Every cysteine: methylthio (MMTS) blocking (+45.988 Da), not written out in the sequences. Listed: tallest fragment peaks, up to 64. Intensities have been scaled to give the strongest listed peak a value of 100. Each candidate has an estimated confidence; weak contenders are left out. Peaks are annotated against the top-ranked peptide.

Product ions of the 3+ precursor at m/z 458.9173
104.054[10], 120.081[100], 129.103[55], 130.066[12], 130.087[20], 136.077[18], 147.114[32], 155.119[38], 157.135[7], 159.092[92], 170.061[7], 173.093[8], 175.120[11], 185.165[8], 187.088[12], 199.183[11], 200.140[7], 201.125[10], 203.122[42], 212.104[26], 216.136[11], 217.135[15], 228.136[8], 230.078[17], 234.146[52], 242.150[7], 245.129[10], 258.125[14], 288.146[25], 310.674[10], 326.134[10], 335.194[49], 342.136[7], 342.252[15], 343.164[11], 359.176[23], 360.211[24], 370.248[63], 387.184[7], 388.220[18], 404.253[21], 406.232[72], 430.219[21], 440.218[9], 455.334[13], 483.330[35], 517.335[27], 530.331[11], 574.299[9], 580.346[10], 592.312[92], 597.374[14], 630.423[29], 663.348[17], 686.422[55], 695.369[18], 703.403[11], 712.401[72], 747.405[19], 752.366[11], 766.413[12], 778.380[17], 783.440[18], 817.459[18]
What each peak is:
  147.11 y1
  234.15 y2
  335.19 y3
  406.23 y4
  592.31 y5
  663.35 y6
  778.38 y7
  200.14 b2
  370.25 b4
  483.33 b5
  597.37 b6
  712.40 b7
  783.44 b8
  129.10 y1-H2O
  130.09 y1-NH3
  216.14 y2-H2O
  388.22 y4-H2O
  574.30 y5-H2O
  288.15 y5-NH3++
  120.08 b3-H2O++
  580.35 b6-NH3
  695.37 b7-NH3
  766.41 b8-NH3
  342.25 a4
  455.33 a5
  173.09 internal AT
  228.14 internal LN
  230.08 internal ND
  242.15 internal AGI
  258.13 internal AW
  343.16 internal LND
  359.18 internal WAT
  159.09 W immonium
Top candidate: KAGILNDAWATSK
Assignment confidence: near certain, 99%
Close rivals: n/a
Modified residues: none; Calculated mass: 1373.7303 Da; Mass error: -0.2 ppm; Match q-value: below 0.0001; Observed mass: 1373.730 Da
Likely also present: KKDEFVILGTVK, charge 3, m/z 459.61; its peaks: y4 404.25, y5 517.34, y6 630.42, b6 747.41

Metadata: The sample was sourced from Saccharomyces cerevisiae. The peptides come from proteins digested with trypsin.